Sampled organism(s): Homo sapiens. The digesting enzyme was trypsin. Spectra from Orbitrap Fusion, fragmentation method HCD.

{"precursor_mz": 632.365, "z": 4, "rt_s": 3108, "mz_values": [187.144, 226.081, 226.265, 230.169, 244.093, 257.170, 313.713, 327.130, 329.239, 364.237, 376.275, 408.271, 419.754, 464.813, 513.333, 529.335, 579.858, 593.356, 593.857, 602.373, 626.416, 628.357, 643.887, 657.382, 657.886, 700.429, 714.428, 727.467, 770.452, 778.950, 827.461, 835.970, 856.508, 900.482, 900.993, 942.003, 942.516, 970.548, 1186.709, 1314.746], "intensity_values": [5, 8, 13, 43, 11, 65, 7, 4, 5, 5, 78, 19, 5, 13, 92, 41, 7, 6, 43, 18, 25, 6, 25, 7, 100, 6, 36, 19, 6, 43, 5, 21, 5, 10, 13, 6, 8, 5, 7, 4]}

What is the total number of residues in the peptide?
Length: 15 residues.

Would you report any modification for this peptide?
The answer is yes: a TMT 6/10/11-plex tag on the N-terminus, a TMT 6/10/11-plex tag on K2 and a TMT 6/10/11-plex tag on K15.

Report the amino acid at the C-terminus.
The residue is lysine (K).

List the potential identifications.
[TMT6plex]-VK[TMT6plex]ELEEQLENETLHK[TMT6plex] - secure

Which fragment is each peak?
int(EN-18) (226.081), cleaved tag (230.169), int(EN) (244.093), y2^2 (257.170), y3^2 (313.713), b1 (329.239), y4^2 (364.237), y1 (376.275), b3^2 (408.271), y5-18^2 (419.754), b4^2 (464.813), y2 (513.333), b5^2 (529.335), b6^2 (593.857), y3 (626.416), b7^2 (657.886), b8^2 (714.428), y4 (727.467), b9^2 (778.950), b10-17^2 (827.461), b10^2 (835.970), y5 (856.508), b12-18^2 (942.003), y6 (970.548), b6 (1186.709)

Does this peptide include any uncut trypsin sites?
The missed-cleavage count is 1, with no cut after K2.

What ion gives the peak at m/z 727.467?
m/z 727.467: y4, the last 4 residues (TLHK), charge 1+.

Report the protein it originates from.
Shootin-1 (SHTN1, A0MZ66), residues 287 to 301.

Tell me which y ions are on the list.
y1, y2, y3, y4, y5 and y6.